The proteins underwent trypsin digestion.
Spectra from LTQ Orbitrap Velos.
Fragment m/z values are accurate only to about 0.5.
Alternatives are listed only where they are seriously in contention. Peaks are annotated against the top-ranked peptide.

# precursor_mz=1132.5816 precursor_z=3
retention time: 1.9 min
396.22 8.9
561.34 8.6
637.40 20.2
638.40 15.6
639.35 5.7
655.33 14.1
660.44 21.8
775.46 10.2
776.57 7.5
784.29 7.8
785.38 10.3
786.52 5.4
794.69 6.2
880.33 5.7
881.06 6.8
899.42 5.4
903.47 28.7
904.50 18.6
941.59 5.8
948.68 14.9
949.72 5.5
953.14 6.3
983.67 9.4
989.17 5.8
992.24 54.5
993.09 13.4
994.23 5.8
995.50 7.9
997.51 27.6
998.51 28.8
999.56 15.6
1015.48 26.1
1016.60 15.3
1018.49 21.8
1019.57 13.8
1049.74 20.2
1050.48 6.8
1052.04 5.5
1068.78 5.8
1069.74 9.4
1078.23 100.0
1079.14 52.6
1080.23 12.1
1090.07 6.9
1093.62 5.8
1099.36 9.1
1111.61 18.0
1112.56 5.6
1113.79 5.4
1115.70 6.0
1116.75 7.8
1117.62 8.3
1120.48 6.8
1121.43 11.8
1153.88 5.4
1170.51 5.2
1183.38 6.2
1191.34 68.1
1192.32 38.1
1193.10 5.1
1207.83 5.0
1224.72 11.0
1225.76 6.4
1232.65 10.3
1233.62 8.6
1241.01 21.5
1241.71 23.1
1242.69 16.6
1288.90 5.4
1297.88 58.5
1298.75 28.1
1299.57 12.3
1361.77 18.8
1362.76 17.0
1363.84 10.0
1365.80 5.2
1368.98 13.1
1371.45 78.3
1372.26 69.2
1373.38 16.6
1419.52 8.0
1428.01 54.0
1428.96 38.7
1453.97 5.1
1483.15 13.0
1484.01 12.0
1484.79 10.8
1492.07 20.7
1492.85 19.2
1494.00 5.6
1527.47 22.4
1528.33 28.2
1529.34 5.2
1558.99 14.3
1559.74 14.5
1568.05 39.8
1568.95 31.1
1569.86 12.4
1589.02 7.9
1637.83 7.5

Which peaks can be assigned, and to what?
561.34 y5+; 660.44 y6+ +V; 775.46 y7+ +D; 903.47 y8+ +K; 1018.49 y9+ +D; 1232.65 y11+ +TL; 1361.77 y12+ +E; 948.68 y17++; 992.24 y18++ +S; 1049.74 y19++ +D; 1078.23 y20++ +G; 1191.34 y22++ +LL; 1241.01 y23++ +V; 1297.88 y24++ +N; 1371.45 y25++ +F; 1428.01 y26++ +L; 1492.07 y27++ +Q; 1527.47 y28++ +A; 655.33 b6+; 1015.48 b9+ +FNV; 1241.71 b11+ +LL; 1637.83 b15+; 1368.98 b25++; 1453.97 b27++ +VA; 1568.05 b29++ +LD; 396.22 b4-H2O+; 637.40 b6-H2O+; 785.38 b7-NH3+; 899.42 b8-NH3+; 997.51 b9-H2O+; 998.51 b9-NH3+; 1111.61 b10-NH3+; 1224.72 b11-NH3+; 1558.99 b29-H2O++; 786.52 b7-NH3+ M+1; 999.56 b9-NH3+ M+1; 1016.60 b9+ M+1; 1019.57 y9+ M+1; 1112.56 b10-NH3+ M+1; 1225.76 b11-NH3+ M+1; 1233.62 y11+ M+1; 1242.69 b11+ M+1; 1362.76 y12+ M+1

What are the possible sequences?
ENVAQLFNVLLGDSHGLNIETLDKDVALDSR (prob. 99%)

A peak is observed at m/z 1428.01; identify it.
Peak m/z 1428.01 -> y26++: the last 26 residues (LFNVLLGDSHGLNIETLDKDVALDSR), charge 2+.